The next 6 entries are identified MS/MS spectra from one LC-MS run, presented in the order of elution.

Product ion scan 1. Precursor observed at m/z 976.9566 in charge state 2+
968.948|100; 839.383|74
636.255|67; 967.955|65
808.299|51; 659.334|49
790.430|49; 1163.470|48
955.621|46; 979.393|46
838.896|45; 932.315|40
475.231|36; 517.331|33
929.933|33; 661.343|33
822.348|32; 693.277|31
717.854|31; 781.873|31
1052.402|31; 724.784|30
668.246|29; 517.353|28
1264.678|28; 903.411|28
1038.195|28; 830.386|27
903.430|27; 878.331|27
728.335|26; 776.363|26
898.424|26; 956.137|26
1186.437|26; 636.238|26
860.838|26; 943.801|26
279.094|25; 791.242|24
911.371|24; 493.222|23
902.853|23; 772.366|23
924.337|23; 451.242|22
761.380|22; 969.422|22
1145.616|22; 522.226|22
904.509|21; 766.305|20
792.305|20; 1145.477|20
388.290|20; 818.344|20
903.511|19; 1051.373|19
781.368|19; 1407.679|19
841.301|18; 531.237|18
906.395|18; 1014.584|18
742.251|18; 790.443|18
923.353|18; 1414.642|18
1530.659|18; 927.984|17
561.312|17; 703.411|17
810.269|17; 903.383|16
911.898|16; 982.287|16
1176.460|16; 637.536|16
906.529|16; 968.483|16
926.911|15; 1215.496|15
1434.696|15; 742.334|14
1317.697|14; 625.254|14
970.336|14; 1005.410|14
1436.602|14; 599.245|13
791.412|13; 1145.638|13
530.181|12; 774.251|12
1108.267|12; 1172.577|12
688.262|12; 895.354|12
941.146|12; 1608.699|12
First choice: IYDENGDNEISGEEIKK
Confidence: very likely
Alternatives: n/a
Calculated monoisotopic mass: 1951.9011 Da; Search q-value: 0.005; Observed mass: 1951.899 Da
Marked peaks:
- 388.290: y3
- 517.331: y4
- 790.430: y7
- 903.511: y8
- 781.368: y14(2+)
- 838.896: y15(2+)
- 1163.470: b10
- 772.366: y14-H2O(2+)
- 911.898: y16-NH3(2+)
- 1145.477: b10-H2O
- 967.955: prec-H2O(2+)
- 781.873: y14(2+) 13C
- 904.509: y8 13C

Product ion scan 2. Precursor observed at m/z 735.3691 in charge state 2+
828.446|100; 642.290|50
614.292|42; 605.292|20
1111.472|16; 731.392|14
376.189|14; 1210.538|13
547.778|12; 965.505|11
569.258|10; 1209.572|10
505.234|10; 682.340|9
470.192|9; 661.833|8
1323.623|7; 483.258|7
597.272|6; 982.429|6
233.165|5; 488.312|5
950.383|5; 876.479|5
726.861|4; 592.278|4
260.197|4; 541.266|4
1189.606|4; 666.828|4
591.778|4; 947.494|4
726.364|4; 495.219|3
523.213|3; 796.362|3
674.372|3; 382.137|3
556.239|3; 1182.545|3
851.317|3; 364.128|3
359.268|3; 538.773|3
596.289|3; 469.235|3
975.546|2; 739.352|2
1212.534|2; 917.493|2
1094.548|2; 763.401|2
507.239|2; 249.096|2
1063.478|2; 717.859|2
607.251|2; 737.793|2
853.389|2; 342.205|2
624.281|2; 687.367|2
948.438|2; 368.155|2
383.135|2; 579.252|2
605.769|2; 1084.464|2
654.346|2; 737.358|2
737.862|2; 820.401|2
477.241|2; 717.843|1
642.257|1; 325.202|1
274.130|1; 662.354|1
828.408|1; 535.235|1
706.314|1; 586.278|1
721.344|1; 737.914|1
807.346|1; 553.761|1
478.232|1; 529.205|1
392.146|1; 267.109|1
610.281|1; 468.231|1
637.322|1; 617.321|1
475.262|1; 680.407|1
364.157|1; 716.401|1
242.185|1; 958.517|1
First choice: FLDEHPGGEEVLK
Confidence: very likely
Alternatives: FIDEHPGGEEVLK [long shot]
Mass alone cannot separate the I and L versions.
Calculated monoisotopic mass: 1468.7198 Da; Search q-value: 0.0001; Observed mass: 1468.724 Da
Marked peaks under the best match:
- 260.197: y2
- 359.268: y3
- 488.312: y4
- 674.372: y6
- 731.392: y7
- 828.446: y8
- 965.505: y9
- 483.258: y9(2+)
- 1094.548: y10
- 547.778: y10(2+)
- 1209.572: y11
- 605.292: y11(2+)
- 661.833: y12(2+)
- 376.189: b3
- 505.234: b4
- 642.290: b5
- 796.362: b7
- 853.389: b8
- 982.429: b9
- 1111.472: b10
- 556.239: b10(2+)
- 1210.538: b11
- 605.769: b11(2+)
- 1323.623: b12
- 242.185: y2-H2O
- 947.494: y9-H2O
- 538.773: y10-H2O(2+)
- 596.289: y11-H2O(2+)
- 624.281: b5-H2O
- 233.165: a2
- 614.292: a5
- 1182.545: a11
- 726.364: prec-H2O(2+)
- 726.861: prec-NH3(2+)
- 267.109: internal EH
- 342.205: internal EVL
- 364.128: internal DEH-H2O
- 382.137: internal DEH
- 470.192: internal PGGEE
- 495.219: internal LDEH
- 569.258: internal PGGEEV

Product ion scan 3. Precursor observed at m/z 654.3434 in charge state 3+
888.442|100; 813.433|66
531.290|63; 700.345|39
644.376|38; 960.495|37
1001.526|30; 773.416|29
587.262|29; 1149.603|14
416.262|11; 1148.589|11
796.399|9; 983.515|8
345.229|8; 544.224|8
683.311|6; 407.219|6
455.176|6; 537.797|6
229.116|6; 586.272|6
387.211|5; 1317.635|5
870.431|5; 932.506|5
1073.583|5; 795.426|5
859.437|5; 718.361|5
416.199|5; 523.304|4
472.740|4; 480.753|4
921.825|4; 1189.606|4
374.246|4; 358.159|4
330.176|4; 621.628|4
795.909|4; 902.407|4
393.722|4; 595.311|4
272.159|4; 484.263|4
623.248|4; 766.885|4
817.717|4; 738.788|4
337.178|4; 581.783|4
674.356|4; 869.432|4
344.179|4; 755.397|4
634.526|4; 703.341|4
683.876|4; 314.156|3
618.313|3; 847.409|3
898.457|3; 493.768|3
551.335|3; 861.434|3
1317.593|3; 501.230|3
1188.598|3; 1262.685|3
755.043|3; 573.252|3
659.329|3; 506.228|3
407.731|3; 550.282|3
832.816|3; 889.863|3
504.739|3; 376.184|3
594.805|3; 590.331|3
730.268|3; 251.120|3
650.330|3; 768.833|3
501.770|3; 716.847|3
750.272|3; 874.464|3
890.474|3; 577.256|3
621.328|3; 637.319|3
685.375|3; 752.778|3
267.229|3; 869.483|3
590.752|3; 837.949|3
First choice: KNSPC[+57.0215]ILFIDEIDAIGR
Confidence: near certain
Alternatives: n/a
Calculated monoisotopic mass: 1960.0088 Da; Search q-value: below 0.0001; Observed mass: 1960.008 Da
Marked peaks:
- 345.229: y3
- 416.262: y4
- 531.290: y5
- 644.376: y6
- 773.416: y7
- 387.211: y7(2+)
- 888.442: y8
- 1001.526: y9
- 1148.589: y10
- 330.176: b3
- 587.262: b5
- 700.345: b6
- 813.433: b7
- 407.219: b7(2+)
- 960.495: b8
- 480.753: b8(2+)
- 1073.583: b9
- 1188.598: b10
- 594.805: b10(2+)
- 1317.635: b11
- 659.329: b11(2+)
- 755.397: y7-H2O
- 870.431: y8-H2O
- 983.515: y9-H2O
- 683.311: b6-NH3
- 795.426: b7-H2O
- 796.399: b7-NH3
- 650.330: b11-H2O(2+)
- 932.506: a8
- 229.116: internal ID
- 358.159: internal IDE
- 374.246: internal ILF
- 376.184: internal FID
- 484.263: internal PC[+57.0215]IL
- 595.311: b10(2+) 13C
- 1189.606: b10 13C

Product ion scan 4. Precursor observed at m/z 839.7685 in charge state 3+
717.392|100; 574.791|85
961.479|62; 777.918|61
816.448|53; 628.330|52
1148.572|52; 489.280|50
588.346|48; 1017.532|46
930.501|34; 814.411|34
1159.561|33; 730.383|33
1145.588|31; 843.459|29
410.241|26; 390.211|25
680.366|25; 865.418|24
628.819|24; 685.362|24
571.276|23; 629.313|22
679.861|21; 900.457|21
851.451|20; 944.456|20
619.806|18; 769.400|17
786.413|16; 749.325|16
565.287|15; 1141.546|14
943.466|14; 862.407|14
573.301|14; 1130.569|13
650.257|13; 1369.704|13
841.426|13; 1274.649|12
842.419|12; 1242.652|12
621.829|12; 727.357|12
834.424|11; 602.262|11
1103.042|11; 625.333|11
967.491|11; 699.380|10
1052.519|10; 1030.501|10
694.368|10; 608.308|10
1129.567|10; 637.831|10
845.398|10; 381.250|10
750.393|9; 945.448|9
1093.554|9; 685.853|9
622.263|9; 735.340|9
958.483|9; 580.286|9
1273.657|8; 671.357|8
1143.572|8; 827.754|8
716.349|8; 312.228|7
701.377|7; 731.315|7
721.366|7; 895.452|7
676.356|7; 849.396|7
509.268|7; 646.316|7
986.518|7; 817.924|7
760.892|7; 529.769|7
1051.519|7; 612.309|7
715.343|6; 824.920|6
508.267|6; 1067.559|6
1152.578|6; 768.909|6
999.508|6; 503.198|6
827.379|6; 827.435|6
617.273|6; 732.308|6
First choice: KDSSQALLDGGSPLPSVEVEFWR
Confidence: very likely
Alternatives: n/a
Calculated monoisotopic mass: 2516.2547 Da; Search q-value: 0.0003; Observed mass: 2516.284 Da
Marked peaks:
- 508.267: y3
- 865.418: y6
- 1051.519: y8
- 1148.572: y9
- 574.791: y9(2+)
- 679.861: y11(2+)
- 986.518: y18(2+)
- 730.383: b7
- 843.459: b8
- 958.483: b9
- 1159.561: b12
- 580.286: b12(2+)
- 628.819: b13(2+)
- 1369.704: b14
- 685.362: b14(2+)
- 1130.569: y9-H2O
- 671.357: y11-NH3(2+)
- 1141.546: b12-H2O
- 571.276: b12-H2O(2+)
- 619.806: b13-H2O(2+)
- 676.356: b14-H2O(2+)
- 817.924: b17-H2O(2+)
- 680.366: y11(2+) 13C

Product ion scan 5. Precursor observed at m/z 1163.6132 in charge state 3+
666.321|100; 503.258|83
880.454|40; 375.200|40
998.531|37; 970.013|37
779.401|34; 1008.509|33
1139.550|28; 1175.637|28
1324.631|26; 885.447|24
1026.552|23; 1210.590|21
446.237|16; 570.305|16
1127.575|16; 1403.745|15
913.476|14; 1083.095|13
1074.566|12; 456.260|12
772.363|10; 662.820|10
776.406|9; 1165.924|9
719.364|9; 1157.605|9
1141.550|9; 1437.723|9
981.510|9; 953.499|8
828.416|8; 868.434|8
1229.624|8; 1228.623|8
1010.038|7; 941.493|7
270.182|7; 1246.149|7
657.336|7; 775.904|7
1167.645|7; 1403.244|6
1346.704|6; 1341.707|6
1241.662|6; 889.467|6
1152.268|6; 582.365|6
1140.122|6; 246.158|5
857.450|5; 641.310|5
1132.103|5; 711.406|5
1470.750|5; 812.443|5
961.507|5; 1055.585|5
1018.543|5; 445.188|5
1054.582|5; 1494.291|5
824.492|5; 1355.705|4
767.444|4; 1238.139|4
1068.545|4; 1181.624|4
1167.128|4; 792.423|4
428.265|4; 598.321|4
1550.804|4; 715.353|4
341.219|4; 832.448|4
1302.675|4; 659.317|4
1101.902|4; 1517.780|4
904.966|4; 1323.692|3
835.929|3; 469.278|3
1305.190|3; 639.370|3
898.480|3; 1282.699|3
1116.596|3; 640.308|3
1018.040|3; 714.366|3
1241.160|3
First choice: GVIWNSDLIETLELQNLLLNAMQTIYGAEAR
Confidence: near certain
Alternatives: n/a
Calculated monoisotopic mass: 3487.8021 Da; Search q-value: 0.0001; Observed mass: 3487.818 Da
Marked peaks:
- 246.158: y2
- 375.200: y3
- 446.237: y4
- 503.258: y5
- 666.321: y6
- 779.401: y7
- 880.454: y8
- 1008.509: y9
- 1139.550: y10
- 1210.590: y11
- 1324.631: y12
- 662.820: y12(2+)
- 1437.723: y13
- 719.364: y13(2+)
- 1550.804: y14
- 775.904: y14(2+)
- 832.448: y15(2+)
- 889.467: y16(2+)
- 953.499: y17(2+)
- 1010.038: y18(2+)
- 1074.566: y19(2+)
- 1181.624: y21(2+)
- 1246.149: y22(2+)
- 270.182: b3
- 456.260: b4
- 570.305: b5
- 657.336: b6
- 772.363: b7
- 885.447: b8
- 998.531: b9
- 1127.575: b10
- 1228.623: b11
- 1341.707: b12
- 1470.750: b13
- 640.308: b6-NH3
- 981.510: b9-NH3
- 1323.692: b12-H2O
- 428.265: a4
- 857.450: a8
- 1157.605: prec-H2O(3+)
- 341.219: internal NLL
- 445.188: internal NAMQ
- 469.278: internal LQNL
- 776.406: y14(2+) 13C
- 1229.624: b11 13C

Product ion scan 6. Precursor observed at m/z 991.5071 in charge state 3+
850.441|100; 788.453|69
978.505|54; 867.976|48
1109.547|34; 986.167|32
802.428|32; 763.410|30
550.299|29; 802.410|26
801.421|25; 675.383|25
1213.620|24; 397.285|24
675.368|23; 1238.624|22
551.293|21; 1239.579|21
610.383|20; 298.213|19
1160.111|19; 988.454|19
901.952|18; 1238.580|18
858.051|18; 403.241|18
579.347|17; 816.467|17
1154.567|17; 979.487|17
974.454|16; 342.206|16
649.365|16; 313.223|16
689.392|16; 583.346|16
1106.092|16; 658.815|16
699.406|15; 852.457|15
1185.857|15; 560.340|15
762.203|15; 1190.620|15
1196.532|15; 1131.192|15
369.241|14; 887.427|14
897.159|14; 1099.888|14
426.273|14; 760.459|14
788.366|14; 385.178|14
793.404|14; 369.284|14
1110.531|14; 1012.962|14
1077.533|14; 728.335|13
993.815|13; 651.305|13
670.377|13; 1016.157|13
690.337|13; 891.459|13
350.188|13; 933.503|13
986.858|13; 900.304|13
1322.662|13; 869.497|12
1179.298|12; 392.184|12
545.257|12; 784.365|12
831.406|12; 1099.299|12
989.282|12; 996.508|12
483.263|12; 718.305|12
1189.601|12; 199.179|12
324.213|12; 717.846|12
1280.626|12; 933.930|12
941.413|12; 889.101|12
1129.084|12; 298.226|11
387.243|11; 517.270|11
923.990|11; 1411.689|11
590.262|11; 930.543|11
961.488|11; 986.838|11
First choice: IIAVYDLGGGTFDISVLEMQSNVFEVR
Confidence: near certain
Alternatives: n/a
Calculated monoisotopic mass: 2971.5001 Da; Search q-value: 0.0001; Observed mass: 2971.499 Da
Marked peaks:
- 550.299: y4
- 649.365: y5
- 763.410: y6
- 850.441: y7
- 978.505: y8
- 1109.547: y9
- 1238.580: y10
- 298.213: b3
- 397.285: b4
- 560.340: b5
- 675.368: b6
- 788.453: b7
- 1322.662: b13
- 199.179: a2
- 369.284: a4
- 760.459: a7
- 392.184: internal YDL
- 1239.579: y10 13C

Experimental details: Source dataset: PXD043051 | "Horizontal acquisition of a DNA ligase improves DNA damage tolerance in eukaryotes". Biological source: Adineta vaga. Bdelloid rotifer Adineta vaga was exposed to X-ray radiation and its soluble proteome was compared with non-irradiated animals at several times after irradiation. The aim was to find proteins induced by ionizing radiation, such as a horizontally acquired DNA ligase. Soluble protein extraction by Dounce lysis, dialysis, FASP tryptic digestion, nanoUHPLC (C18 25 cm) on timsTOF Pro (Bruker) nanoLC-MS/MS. The sample: material: whole animal soluble protein extract. Digestion: trypsin. The mass spectrometer used for acquisition was timsTOF Pro.